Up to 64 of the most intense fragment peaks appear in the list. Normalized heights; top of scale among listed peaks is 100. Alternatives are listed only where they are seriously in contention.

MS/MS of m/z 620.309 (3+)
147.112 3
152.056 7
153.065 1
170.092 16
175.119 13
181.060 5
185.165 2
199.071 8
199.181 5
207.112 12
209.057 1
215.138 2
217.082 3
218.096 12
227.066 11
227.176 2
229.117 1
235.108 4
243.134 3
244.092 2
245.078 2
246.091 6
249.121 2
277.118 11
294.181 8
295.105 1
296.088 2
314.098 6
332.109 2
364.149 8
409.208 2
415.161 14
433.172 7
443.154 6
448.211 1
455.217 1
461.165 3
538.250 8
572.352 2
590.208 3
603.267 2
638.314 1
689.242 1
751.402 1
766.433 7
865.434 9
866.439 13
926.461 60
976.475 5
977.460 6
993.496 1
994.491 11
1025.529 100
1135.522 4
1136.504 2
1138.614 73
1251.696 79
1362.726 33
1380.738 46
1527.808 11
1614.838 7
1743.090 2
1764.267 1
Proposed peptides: {"EDSFELIVC(cam)H(cam)ANVIR": "good, 90%"}
PTMs: carbamidomethylation on C9 and carbamidomethylation on H10
Calculated mass: 1857.9043 Da
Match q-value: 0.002
From protein: Serine/threonine-protein phosphatase Pgam5, mitochondrial (pgam-5, Q09422)
Organism: Caenorhabditis elegans
Measured neutral mass: 1857.905 Da
Order taken from the database: A11-I14
Annotated peaks:
175.119	y1
199.181	internal LI-CO
207.112	internal SF-CO
215.138	internal EL-CO
217.082	a2
227.066	b2-H2O
227.176	internal LI
235.108	internal SF
243.134	internal EL
245.078	b2
249.121	internal FE-CO
277.118	internal FE
314.098	b3-H2O
332.109	b3
364.149	internal SFE
455.217	y7-NH3(2+)
461.165	b4-H2O
572.352	y5
590.208	b5-H2O
766.433	y6
865.434	y14(2+)
926.461	y7
1025.529	y8
1138.614	y9
1251.696	y10
1362.726	y11-H2O
1380.738	y11
1527.808	y12
1614.838	y13

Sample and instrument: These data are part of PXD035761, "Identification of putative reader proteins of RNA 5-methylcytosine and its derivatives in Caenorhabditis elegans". In terms of species, the sample is from Caenorhabditis elegans. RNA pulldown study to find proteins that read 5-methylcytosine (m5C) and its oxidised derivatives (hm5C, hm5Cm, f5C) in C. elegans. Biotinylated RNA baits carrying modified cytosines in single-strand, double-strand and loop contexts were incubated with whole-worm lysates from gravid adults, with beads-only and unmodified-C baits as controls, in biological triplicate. The sample: material: whole worm lysate, RNA bait pulldown; time: gravid adult; medium: NGM plates with E. coli HB101. The proteins had been digested by trypsin. The data come from Q Exactive. Where isotope peaks gave a fragment's charge, it was converted to its singly charged m/z.